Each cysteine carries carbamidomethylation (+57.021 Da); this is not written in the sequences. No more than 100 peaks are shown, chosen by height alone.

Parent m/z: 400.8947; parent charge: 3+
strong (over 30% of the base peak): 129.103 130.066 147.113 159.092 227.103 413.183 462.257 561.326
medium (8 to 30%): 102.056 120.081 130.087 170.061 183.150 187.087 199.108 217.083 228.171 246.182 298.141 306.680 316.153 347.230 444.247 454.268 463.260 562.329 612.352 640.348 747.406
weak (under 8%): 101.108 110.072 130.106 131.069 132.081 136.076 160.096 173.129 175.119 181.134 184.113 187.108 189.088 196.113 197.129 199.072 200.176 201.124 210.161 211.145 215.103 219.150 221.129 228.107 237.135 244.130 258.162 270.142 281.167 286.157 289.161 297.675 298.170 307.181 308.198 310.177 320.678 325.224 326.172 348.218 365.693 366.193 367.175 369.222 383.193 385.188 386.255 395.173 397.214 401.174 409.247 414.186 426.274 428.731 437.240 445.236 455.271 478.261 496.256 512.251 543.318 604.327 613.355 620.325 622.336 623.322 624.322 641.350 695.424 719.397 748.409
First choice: KVPEWVDTVK, 0.99
Modified residues: none; Calculated monoisotopic mass: 1199.6550 Da; Explained intensity: 79%; Source protein: Small ribosomal subunit protein eS19 (RPS19, P39019); Location: 29-38; Taxon: Homo sapiens; Neutral mass: 1199.662 Da; Order taken from the database: K1-V2
Annotated peaks: [(101.108, "a1"), (102.056, "Imm-E"), (129.103, "y1-18"), (130.087, "y1-17"), (130.106, "y1-18 iso1"), (147.113, "y1"), (159.092, "Imm-W"), (160.096, "Imm-W iso1"), (173.129, "internal TV-28"), (187.108, "internal VD-28"), (189.088, "internal DT-28"), (197.129, "internal VP"), (199.072, "internal DT-18"), (199.108, "internal PE-28"), (200.176, "a2"), (201.124, "internal TV"), (210.161, "b2-18"), (211.145, "b2-17"), (215.103, "internal VD"), (217.083, "internal DT"), (227.103, "internal PE"), (228.107, "internal PE iso1"), (228.171, "b2"), (246.182, "y2"), (258.162, "internal WV-28"), (281.167, "y5^2+"), (286.157, "internal WV"), (298.141, "internal VDT-18"), (308.198, "b3-17"), (316.153, "internal VDT"), (320.678, "b5^2+"), (325.224, "b3"), (326.172, "internal VPE"), (347.230, "y3"), (365.693, "y6-17^2+"), (366.193, "y6-17^2+ iso1"), (395.173, "internal PEW-18"), (413.183, "internal PEW"), (414.186, "internal PEW iso1"), (426.274, "a4"), (437.240, "b4-17"), (444.247, "y4-18"), (454.268, "b4"), (455.271, "b4 iso1"), (462.257, "y4"), (463.260, "y4 iso1"), (512.251, "internal VPEW"), (543.318, "y5-18"), (561.326, "y5"), (562.329, "y5 iso1"), (612.352, "a5"), (613.355, "a5 iso1"), (622.336, "b5-18"), (623.322, "b5-17"), (624.322, "b5-17 iso1"), (640.348, "b5"), (641.350, "b5 iso1"), (747.406, "y6"), (748.409, "y6 iso1")]

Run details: Biological source: Homo sapiens. Sample conditions: strain: HUVEC; material: endothelial cell lysate immunoprecipitate; treatment: untreated; time: 0 min; extract: control IP (mouse IgG); method: nanoLC-MS/MS Q Exactive, label-free DDA. Fragmentation mode: HCD.